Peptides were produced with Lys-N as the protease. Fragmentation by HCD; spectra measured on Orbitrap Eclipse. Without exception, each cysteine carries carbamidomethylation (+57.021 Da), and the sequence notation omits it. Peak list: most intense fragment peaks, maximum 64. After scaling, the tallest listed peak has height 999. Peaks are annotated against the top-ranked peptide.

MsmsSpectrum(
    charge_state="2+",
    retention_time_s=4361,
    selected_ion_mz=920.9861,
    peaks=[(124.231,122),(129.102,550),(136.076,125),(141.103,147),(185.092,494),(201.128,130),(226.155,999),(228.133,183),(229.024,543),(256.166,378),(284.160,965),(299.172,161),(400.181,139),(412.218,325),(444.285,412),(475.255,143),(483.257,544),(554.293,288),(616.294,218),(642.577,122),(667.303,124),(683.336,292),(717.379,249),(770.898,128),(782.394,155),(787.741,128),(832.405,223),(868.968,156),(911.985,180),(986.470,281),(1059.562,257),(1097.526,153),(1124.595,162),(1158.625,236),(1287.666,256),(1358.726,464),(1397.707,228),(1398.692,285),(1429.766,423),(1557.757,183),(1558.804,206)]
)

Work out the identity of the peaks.
185.092 b_2; 226.155 internal PK; 228.133 internal VQ; 256.166 a_3; 284.160 b_3; 299.172 internal AVQ; 400.181 internal QAAE; 412.218 b_4; 444.285 y_4; 483.257 b_5; 554.293 b_6; 683.336 b_7; 717.379 y_7; 770.898 y_15-NH3(2+); 782.394 b_8; 832.405 y_8; 911.985 precursor-H2O(2+); 1059.562 y_10; 1124.595 b_11; 1158.625 y_11; 1287.666 y_12; 1358.726 y_13; 1397.707 b_14; 1429.766 y_14

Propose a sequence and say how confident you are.
  (+42.01)-AAVQAAEVKVDGSEPKLS 0.99

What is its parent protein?
Lysine--tRNA ligase (KARS1, Q15046), residues 2 to 19.